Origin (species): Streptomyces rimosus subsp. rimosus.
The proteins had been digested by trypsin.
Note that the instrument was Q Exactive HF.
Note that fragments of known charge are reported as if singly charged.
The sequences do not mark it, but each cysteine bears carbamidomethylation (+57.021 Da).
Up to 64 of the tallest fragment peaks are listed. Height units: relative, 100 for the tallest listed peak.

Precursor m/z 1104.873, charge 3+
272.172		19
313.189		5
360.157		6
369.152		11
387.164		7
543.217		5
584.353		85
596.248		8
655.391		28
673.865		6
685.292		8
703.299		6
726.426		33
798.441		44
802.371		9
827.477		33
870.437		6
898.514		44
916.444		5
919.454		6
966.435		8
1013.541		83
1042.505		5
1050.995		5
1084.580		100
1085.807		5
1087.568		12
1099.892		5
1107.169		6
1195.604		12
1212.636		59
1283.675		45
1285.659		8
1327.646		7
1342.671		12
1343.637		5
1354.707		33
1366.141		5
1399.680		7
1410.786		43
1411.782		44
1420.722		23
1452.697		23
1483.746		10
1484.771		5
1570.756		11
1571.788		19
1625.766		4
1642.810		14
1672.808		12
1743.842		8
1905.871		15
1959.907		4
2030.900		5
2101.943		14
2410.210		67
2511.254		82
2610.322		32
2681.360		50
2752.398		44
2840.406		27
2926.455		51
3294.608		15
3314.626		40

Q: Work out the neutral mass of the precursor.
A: In daltons, 3311.597, from (m/z − 1.00728) × 3.

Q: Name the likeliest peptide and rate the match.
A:
- GGSGGASSAAVTPARDESIASEAAQADATAAPSKPR, high

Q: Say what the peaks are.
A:
| m/z | ion |
|---|---|
| 1084.580 | y11 |
| 584.353 | y5 |
| 1013.541 | y10 |
| 2511.254 | y25 |
| 2410.210 | y24 |
| 1212.636 | y12 |
| 2926.455 | y30 |
| 2681.360 | y27 |
| 1283.675 | y13 |
| 2752.398 | y28 |
| 898.514 | y9 |
| 1354.707 | y14 |
| 827.477 | y8 |
| 726.426 | y7 |
| 2610.322 | y26 |
| 655.391 | y6 |
| 272.172 | y2 |
| 1195.604 | y12-NH3 |
| 369.152 | b6-H2O |
| 1483.746 | y15 |
| 802.371 | b11 |
| 685.292 | b10-H2O |
| 387.164 | b6 |
| 703.299 | b10 |
| 1050.995 | b24(2+) |
| 313.189 | internal PSK |
| 543.217 | b8-H2O |

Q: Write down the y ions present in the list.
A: y2, y5, y6, y7, y8, y9, y10, y11, y12, y13, y14, y15, y24, y25, y26, y27, y28 and y30.